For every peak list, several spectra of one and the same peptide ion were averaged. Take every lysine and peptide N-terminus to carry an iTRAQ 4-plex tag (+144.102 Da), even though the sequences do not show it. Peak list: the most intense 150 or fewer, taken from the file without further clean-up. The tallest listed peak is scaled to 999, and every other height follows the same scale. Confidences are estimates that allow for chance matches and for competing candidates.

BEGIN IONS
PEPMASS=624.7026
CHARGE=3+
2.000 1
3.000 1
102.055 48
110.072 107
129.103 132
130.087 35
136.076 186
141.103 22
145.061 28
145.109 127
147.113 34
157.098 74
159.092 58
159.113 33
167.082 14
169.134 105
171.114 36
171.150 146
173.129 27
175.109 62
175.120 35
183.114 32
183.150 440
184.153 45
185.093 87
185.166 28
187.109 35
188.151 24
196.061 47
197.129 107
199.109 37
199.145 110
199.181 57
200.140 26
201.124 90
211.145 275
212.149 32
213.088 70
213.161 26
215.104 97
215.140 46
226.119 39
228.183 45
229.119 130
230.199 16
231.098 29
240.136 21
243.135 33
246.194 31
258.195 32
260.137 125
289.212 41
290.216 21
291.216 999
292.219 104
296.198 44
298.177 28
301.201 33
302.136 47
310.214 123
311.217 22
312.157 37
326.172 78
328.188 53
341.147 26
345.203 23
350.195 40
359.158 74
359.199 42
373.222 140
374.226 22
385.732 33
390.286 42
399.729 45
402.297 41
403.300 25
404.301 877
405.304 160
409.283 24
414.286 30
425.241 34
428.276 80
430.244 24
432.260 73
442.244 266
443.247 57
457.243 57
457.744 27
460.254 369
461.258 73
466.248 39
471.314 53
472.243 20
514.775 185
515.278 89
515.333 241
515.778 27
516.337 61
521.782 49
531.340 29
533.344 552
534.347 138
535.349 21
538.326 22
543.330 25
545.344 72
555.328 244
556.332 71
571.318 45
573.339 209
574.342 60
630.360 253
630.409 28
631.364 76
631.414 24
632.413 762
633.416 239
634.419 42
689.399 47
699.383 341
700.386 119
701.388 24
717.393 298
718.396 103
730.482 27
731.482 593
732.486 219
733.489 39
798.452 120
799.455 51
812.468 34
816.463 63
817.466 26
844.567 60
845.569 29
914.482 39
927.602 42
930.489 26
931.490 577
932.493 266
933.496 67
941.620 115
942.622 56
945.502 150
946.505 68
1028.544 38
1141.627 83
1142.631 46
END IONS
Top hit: DLSIGSVDPIVVELK
Posterior probability: 0.99
Chemical formula: C79[13C]6H146N18[15N]2O26
Monoisotopic mass: 1871.0859 Da
Matched intensity: 80%
Protein match: Plasmepsin II (PMII, Q8I6V3)
Protein positions: 254-268
Stretches of unproven order: none
Interpreted peaks: 291.216 y1 | 404.301 y2 | 632.413 y4 | 731.482 y5 | 931.490 b8 | 533.344 y3 | 183.150 int(PI-CO) | 460.254 b3 | 699.383 b6-H2O | 717.393 b6 | 211.145 int(PI) | 932.493 b8 isotope | 442.244 b3-H2O | 630.360 b5 | 555.328 b4-H2O | 515.333 y3-H2O | 633.416 y4 isotope | 732.486 y5 isotope | 573.339 b4 | 405.304 y2 isotope | 171.150 int(VV-CO) | 373.222 b2 | 534.347 y3 isotope | 229.119 int(VE) | 145.109 whole tag | 260.137 b1 | 310.214 int(PIV) | 798.452 b7-H2O | 700.386 b6-H2O isotope | 941.620 y7 | 199.145 int(VV) | 292.219 y1 isotope | 718.396 b6 isotope | 215.104 int(VD) | 201.124 int(LS) | 185.093 int(DP-CO) | 1141.627 b10 | 326.172 int(DPI) | 631.364 b5 isotope | 359.158 int(GSVD) | 432.260 a3 | 461.258 b3 isotope | 545.344 a4 | 556.332 b4-H2O isotope | 213.088 int(DP) | 933.496 b8 2nd isotope | 816.463 b7 | 516.337 y3-H2O isotope | 844.567 y6 | 574.342 b4 isotope | 443.247 b3-H2O isotope | 942.622 y7 isotope | 328.188 int(VVE) | 471.314 y7++ | 799.455 b7-H2O isotope | 102.055 imm(E) | 689.399 a6 | 302.136 int(SVD) | 215.140 int(EL-CO) | 1142.631 b10 isotope | 184.153 int(PI-CO) isotope | 634.419 y4 2nd isotope | 733.489 y5 2nd isotope | 1028.544 b9 | 312.157 int(VDP) | 171.114 int(IG) | 187.109 int(SV) | 425.241 int(VDPI) | 159.113 int(SV-CO) | 243.135 int(EL) | 183.114 int(LS-H2O) | 212.149 int(PI) isotope | 845.569 y6 isotope | 145.061 int(GS) | 185.166 int(IV-CO) | 173.129 int(LS-CO) | 817.466 b7 isotope | 213.161 int(IV) | 701.388 b6-H2O 2nd isotope | 409.283 int(PIVV) | 374.226 b2 isotope | 538.326 y14+++ | 311.217 int(PIV) isotope | 535.349 y3 2nd isotope

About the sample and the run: Source species: Plasmodium falciparum. Frag. method: HCD.